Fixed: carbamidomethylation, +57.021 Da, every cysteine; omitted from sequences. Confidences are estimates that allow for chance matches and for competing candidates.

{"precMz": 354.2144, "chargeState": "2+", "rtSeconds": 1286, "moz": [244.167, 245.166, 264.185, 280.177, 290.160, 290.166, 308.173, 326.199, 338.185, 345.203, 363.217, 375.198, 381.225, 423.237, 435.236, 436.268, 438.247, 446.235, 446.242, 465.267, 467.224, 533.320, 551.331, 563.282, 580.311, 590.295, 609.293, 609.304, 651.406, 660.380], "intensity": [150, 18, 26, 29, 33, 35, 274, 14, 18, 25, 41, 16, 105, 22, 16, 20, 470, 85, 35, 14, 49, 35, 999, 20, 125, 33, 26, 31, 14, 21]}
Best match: GVLGHPK
Estimated confidence: 98%
Modified residues: none
Theoretical neutral mass: 706.4126 Da
Mass error: +2.3 ppm
Precursor neutral mass: 706.414 Da
Peptide ends: one end was not made by the enzyme
Residues the ladder does not order: G1-V2, P6-K7
Peak annotations: 244.17 y2+; 308.17 internal LGH; 345.20 precursor-H2O++; 363.22 y3-H2O+; 381.23 y3+; 438.25 y4+; 551.33 y5+

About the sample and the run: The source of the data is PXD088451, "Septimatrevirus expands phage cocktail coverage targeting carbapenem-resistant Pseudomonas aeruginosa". The protein sample was treated with trypsin for digestion. Instrument used: timsTOF HT.